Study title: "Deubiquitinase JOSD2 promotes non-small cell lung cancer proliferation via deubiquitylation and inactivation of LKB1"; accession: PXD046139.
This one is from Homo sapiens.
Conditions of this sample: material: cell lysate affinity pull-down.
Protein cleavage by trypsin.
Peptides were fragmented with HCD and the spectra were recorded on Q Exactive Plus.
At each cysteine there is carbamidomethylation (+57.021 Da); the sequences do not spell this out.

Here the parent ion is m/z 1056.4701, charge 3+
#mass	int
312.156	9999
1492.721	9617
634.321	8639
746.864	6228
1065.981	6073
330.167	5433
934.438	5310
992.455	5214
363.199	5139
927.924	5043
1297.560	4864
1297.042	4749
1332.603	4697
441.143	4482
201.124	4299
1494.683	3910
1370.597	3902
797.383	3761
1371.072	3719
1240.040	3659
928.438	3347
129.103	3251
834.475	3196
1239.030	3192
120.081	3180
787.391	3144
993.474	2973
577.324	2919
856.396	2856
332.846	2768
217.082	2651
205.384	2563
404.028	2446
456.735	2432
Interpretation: ISEVFDCWFESGSMPYAQVHYPFENK 90%
Formula: C146H199N33O43S2
Calculated monoisotopic mass: 3166.3841 Da
Matched intensity: 55%
Taxon: Homo sapiens
Order not shown by the fragments: I1-S2, V4-D6, C7-W8, S11-M14, P15-V19, P22-K26
Labelled peaks: 120.081 -> immonium F; 129.103 -> y1-H2O; 201.124 -> b2; 217.082 -> internal SE; 312.156 -> b3-H2O; 330.167 -> b3; 634.321 -> y5; 746.864 -> y12++; 797.383 -> y6; 927.924 -> y16++; 934.438 -> y7; 992.455 -> y17++; 1065.981 -> y18++; 1239.030 -> y20++; 1492.721 -> y12